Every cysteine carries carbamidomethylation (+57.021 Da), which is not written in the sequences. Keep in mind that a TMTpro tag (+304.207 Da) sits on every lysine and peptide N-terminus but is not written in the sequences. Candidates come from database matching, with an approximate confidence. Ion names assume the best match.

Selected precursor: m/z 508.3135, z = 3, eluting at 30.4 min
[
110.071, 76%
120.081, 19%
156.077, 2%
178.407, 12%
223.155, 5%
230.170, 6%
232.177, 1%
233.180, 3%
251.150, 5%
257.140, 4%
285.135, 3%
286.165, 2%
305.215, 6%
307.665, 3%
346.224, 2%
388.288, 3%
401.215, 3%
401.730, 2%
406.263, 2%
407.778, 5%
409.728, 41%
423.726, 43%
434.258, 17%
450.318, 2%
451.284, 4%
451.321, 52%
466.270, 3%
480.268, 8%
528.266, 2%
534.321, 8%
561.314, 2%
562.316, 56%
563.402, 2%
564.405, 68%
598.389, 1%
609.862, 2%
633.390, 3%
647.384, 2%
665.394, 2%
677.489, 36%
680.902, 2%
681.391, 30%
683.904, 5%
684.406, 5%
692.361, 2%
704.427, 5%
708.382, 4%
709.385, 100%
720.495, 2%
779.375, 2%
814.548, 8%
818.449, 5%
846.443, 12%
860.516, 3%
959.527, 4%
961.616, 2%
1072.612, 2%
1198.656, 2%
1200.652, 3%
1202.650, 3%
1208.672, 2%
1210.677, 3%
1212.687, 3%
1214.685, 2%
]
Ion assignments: 451.321 = y1, 564.405 = y2, 677.489 = y3, 814.548 = y4, 407.778 = y4++, 961.616 = y5, 434.258 = b1, 562.316 = b2, 709.385 = b3, 846.443 = b4, 423.726 = b4++, 959.527 = b5, 480.268 = b5++, 1072.612 = b6, 692.361 = b3-NH3, 406.263 = a1, 534.321 = a2, 681.391 = a3, 818.449 = a4, 223.155 = internal HL-CO, 251.150 = internal HL, 257.140 = internal FH-CO, 285.135 = internal FH, 110.071 = imm. H, 120.081 = imm. F, 305.215 = tag ion
Sequence: EQFHLLK (very strong)
Modified residues: only the fixed ones
Molecular formula: C59[13C]14H117N13[15N]4O17
Intensity explained: 79%
Bond coverage: 6 of 6
Protein's organism: Homo sapiens

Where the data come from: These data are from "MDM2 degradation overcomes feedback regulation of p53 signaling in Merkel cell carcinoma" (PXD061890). The sample was sourced from Homo sapiens. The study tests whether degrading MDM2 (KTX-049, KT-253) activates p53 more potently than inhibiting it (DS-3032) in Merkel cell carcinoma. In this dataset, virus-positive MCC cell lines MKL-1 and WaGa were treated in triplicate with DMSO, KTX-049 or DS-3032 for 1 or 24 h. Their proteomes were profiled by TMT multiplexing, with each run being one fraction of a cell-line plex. The enzyme used for digestion was trypsin. Spectra were recorded on Orbitrap Fusion Lumos using HCD fragmentation.